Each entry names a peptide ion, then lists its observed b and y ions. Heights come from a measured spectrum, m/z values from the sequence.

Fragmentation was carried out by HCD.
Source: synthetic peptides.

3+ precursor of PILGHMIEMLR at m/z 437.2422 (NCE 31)
- 175.119/26 y1
- 211.144/24 b2
- 259.658/41 b5(2+)
- 288.203/8 y2
- 324.228/4 b3
- 325.178/15 b6(2+)
- 331.189/1 y5(2+)
- 381.250/7 b4
- 381.720/2 b7(2+)
- 396.709/1 y6(2+)
- 419.243/33 y3
- 446.241/5 b8(2+)
- 465.238/85 y7(2+)
- 493.749/60 y8(2+)
- 518.309/55 b5
- 548.286/100 y4
- 550.291/85 y9(2+)
- 606.833/37 y10(2+)
- 649.349/11 b6
- 661.370/100 y5
- 792.411/81 y6
- 891.476/1 b8
- 929.470/5 y7
- 986.491/19 y8
- 1099.575/2 y9

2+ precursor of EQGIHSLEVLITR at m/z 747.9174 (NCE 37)
- 175.119/21 y1
- 258.108/9 b2
- 276.167/10 y2
- 315.130/25 b3
- 383.198/2 b7(2+)
- 389.251/8 y3
- 428.214/2 b4
- 502.335/12 y4
- 534.314/26 y9(2+)
- 565.273/7 b5
- 601.403/24 y5
- 619.367/2 y11(2+)
- 652.305/3 b6
- 730.446/26 y6
- 843.530/35 y7
- 894.432/4 b8
- 930.562/100 y8
- 993.500/4 b9
- 1067.621/67 y9
- 1106.584/2 b10
- 1180.705/3 y10
- 1237.726/14 y11

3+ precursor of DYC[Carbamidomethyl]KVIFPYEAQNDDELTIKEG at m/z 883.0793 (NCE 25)
- 205.082/7 y2
- 333.177/90 y3
- 439.128/14 b3
- 446.261/21 y4
- 512.252/17 b8(2+)
- 547.309/26 y5
- 631.299/11 y11(2+)
- 658.305/15 b10(2+)
- 660.393/7 y6
- 666.292/26 b5
- 666.818/9 y12(2+)
- 693.824/10 b11(2+)
- 779.376/65 b6
- 861.397/58 y15(2+)
- 904.462/8 y8
- 926.444/100 b7
- 934.931/38 y16(2+)
- 1019.489/12 y9
- 1050.965/8 b17(2+)
- 1101.488/10 b18(2+)
- 1133.532/31 y10
- 1186.560/10 b9
- 1261.591/10 y11
- 1315.603/10 b10
- 1332.628/12 y12

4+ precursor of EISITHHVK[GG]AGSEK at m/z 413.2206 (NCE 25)
- 147.113/12 y1
- 276.155/7 y2
- 363.187/5 y3
- 367.196/5 y6(2+)
- 369.528/5 y9(3+)
- 403.211/44 y10(3+)
- 416.730/4 y7(2+)
- 420.209/11 y4
- 440.905/17 y11(3+)
- 459.246/5 b8(2+)
- 469.916/100 y12(3+)
- 485.259/12 y8(2+)
- 491.246/15 y5
- 507.611/7 y13(3+)
- 553.789/19 y9(2+)
- 604.313/84 y10(2+)
- 660.855/5 y11(2+)
- 704.371/4 y12(2+)
- 733.384/7 y6
- 832.452/5 y7
- 969.511/6 y8

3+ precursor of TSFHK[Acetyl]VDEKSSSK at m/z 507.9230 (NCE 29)
- 147.113/32 y1
- 161.092/37 y3(2+)
- 189.087/30 b2
- 234.145/5 y2
- 268.656/4 y5(2+)
- 321.177/5 y3
- 333.177/60 y6(2+)
- 408.209/37 y4
- 440.225/5 y8(2+)
- 473.214/5 b4
- 525.277/32 y9(2+)
- 536.304/13 y5
- 593.807/100 y10(2+)
- 643.320/17 b5
- 665.346/18 y6
- 667.341/92 y11(2+)
- 710.857/60 y12(2+)
- 742.388/7 b6
- 780.373/26 y7
- 857.415/54 b7
- 879.442/6 y8
- 986.458/11 b8
- 1049.547/13 y9

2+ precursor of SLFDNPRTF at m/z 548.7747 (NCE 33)
- 166.086/19 y1
- 201.123/35 b2
- 267.134/3 y2
- 348.192/2 b3
- 423.235/5 y3
- 448.717/3 y7(2+)
- 463.219/2 b4
- 520.288/51 y4
- 634.331/59 y5
- 749.358/64 y6
- 830.416/1 b7
- 896.426/100 y7

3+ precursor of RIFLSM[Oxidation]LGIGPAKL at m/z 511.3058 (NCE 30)
- 132.102/21 y1
- 260.197/30 y2
- 331.234/5 y3
- 382.710/9 b6(2+)
- 417.261/21 b3
- 428.287/30 y4
- 439.252/6 b7(2+)
- 467.763/19 b8(2+)
- 485.308/100 y5
- 530.345/42 b4
- 598.392/26 y6
- 617.377/27 b5
- 655.414/72 y7
- 764.412/94 b6
- 768.498/34 y8
- 877.496/11 b7
- 934.518/44 b8